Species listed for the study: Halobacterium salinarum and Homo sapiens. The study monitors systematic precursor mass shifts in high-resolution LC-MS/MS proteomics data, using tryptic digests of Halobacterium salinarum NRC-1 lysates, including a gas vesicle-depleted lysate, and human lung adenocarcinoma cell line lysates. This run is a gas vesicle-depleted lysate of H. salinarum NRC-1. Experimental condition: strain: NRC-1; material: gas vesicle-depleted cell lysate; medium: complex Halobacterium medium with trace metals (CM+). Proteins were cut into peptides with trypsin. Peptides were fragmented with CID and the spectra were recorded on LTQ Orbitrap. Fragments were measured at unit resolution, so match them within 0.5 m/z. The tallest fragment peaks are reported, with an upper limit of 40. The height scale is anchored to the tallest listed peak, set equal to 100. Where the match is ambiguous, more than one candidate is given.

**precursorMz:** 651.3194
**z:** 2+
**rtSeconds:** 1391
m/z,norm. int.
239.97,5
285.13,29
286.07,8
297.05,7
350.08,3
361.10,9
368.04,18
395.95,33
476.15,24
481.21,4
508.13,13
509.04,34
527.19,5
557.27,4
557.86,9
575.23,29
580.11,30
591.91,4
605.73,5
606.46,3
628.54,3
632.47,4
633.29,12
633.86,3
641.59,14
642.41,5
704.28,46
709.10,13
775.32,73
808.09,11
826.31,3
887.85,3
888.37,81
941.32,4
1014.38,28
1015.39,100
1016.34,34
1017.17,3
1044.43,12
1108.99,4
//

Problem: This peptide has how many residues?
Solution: Length: 12 residues.

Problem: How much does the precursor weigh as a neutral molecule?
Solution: 1300.624 Da. Working: subtract the proton mass 1.00728 from the m/z, then multiply by 2.

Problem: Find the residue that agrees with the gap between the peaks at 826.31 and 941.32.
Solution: That is a gap of 115.01, so it matches aspartate (D) (residue mass 115.03).

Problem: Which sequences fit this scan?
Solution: EQGVLAEVDGER, near certain

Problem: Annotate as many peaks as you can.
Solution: 361.10 y3; 476.15 y4; 575.23 y5; 704.28 y6; 775.32 y7; 888.37 y8; 1044.43 y10; 527.19 b5; 826.31 b8; 941.32 b9; 557.27 y5-H2O; 239.97 b2-H2O; 297.05 b3-H2O; 580.11 b6-H2O